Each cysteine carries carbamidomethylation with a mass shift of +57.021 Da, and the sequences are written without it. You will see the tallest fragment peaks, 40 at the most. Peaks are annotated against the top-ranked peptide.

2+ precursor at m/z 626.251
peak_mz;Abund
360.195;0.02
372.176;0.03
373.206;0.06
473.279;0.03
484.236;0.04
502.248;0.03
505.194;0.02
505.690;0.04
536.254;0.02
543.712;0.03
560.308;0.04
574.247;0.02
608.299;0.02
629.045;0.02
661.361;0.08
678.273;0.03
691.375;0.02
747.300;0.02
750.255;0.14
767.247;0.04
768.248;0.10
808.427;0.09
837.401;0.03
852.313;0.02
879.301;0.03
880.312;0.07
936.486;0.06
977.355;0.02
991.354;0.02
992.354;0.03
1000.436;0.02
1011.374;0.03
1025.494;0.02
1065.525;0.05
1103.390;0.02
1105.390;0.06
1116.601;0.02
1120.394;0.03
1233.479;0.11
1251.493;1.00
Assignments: 372.176: b_3; 373.206: y_3; 484.236: y_4-H2O; 502.248: y_4; 505.194: y_8++; 750.255: b_6; 767.247: y_6; 879.301: b_7; 880.312: y_7; 991.354: y_8-H2O; 992.354: y_8-NH3; 1105.390: b_9; 1120.394: y_9-H2O; 1251.493: prec
Possible identities:
* IEELPDEPEK plus an iron(III) ion in place of three protons (+52.911 Da), site not determined (prob. 90%)
Protein match: Nascent polypeptide-associated complex subunit alpha (PDIGIT_LOCUS1399, A0A9W4XDZ3); Protein's organism: Periconia digitata

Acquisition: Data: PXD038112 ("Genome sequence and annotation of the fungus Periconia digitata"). Species sampled: Periconia digitata. Conditions of this sample: strain: Y3 (CNCM I-4278); material: mycelium. enzyme=trypsin. Spectra from timsTOF Pro.